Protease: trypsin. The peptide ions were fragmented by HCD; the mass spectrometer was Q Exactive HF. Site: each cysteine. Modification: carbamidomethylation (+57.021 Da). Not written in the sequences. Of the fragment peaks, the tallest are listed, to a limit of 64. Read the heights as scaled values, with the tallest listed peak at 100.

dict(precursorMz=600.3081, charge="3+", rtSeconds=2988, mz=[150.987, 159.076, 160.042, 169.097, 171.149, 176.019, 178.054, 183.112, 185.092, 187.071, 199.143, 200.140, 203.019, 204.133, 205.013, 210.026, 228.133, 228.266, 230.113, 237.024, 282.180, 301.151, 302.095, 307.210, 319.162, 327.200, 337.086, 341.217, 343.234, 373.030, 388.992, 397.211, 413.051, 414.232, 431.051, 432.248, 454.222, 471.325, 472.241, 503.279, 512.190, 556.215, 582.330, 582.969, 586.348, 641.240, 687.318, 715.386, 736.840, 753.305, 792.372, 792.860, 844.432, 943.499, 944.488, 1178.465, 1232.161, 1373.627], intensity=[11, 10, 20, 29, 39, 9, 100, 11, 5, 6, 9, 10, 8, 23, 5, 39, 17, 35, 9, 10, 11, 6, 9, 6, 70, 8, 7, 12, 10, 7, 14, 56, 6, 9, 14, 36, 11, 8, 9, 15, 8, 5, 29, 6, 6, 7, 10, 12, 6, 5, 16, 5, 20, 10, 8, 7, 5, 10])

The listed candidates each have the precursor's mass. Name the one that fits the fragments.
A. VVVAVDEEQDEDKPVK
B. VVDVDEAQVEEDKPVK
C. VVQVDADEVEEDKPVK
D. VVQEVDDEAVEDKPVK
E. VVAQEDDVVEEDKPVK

Candidate C: VVQVDADEVEEDKPVK. b and y ion matches: 5 for A, 7 for B, 10 for C, 6 for D and 7 for E.

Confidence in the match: 0.99
Assigned peaks: 171.149 [a2]; 199.143 [b2]; 327.200 [b3]; 343.234 [y3]; 471.325 [y4]; 586.348 [y5]; 687.318 [y12++]; 715.386 [y6]; 792.372 [y14-NH3++]; 844.432 [y7]; 943.499 [y8]; 1373.627 [y12]